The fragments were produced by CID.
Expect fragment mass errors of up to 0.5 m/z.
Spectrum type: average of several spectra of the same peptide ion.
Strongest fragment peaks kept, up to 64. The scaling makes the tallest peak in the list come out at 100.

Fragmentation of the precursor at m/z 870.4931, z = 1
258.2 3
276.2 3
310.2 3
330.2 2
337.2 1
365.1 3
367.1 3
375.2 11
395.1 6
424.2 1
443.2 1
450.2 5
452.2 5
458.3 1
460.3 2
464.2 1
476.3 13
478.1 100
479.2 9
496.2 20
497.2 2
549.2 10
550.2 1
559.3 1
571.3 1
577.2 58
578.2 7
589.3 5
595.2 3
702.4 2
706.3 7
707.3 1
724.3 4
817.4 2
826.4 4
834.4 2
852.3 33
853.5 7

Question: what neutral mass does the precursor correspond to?
A neutral mass of 869.486 Da follows from (m/z − 1.00728) × 1.

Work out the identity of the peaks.
- 375.2: y3 +VEK
- 476.3: y4 +T
- 589.3: y5 +L
- 702.4: y6 +L
- 496.2: b5
- 478.1: b5-H2O
- 577.2: b6-H2O
- 706.3: b7-H2O
- 852.3: parent-H2O
- 479.2: b5-H2O iso1
- 497.2: b5 iso1
- 578.2: b6-H2O iso1

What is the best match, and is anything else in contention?
Q(pyro)GLLTVEK
ID confidence: high
Lower-ranked matches: none found

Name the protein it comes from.
Aconitate hydratase B (acnB, P36683), residues 560 to 567.

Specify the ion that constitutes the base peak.
At m/z 478.1 the ion is b5-H2O, which denotes the first 5 residues (QGLLT), charge 1+ after loss of water.

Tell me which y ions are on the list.
y3, y4, y5 and y6.